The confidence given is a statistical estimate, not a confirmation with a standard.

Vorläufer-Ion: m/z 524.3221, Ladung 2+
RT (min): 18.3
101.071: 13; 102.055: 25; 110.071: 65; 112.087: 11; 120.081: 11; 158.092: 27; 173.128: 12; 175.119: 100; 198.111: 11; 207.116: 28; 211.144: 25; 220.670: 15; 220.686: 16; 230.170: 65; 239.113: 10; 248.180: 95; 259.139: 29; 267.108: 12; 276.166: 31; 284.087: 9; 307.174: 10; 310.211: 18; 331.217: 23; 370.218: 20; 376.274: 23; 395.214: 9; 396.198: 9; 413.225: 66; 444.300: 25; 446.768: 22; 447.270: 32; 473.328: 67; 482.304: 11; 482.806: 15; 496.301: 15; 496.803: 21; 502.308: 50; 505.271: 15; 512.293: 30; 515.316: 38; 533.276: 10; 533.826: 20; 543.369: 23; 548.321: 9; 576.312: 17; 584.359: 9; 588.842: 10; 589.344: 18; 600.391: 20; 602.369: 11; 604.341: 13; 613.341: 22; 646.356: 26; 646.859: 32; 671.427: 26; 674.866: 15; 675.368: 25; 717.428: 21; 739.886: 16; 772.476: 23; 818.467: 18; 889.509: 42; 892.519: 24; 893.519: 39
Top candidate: [TMT6plex]-TLVGATTR 99%
Molecular formula: C42[13C]4H83N12[15N]O14
Calculated monoisotopic mass: 1046.6287 Da
Precursor error: +0.9 ppm
Explained intensity: 30%
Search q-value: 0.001
Protein match: Holliday junction branch migration complex subunit RuvB (ruvB, A0A6P1ZI36)
Organism: Oceanidesulfovibrio marinus
Precursor neutral mass: 1046.630 Da
Termini: one end was not made by the enzyme
Peak labels: 112.087 (Imm-R-NH3), 158.092 (y1-NH3), 175.119 (y1), 230.170 (tag ion), 259.139 (y2-NH3), 276.166 (y2), 331.217 (b1), 444.300 (b2), 505.271 (y5), 515.316 (precursor-H2O^2+), 543.369 (b3), 600.391 (b4), 604.341 (y6), 671.427 (b5), 717.428 (y7), 772.476 (b6)

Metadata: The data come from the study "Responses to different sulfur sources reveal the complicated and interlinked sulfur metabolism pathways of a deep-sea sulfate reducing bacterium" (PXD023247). Biological source: Oceanidesulfovibrio marinus. Experimental condition: run type: fraction series; strain: CS1; material: cells. Proteins were digested with trypsin. Acquisition details: instrument Q Exactive Plus, fragmentation HCD.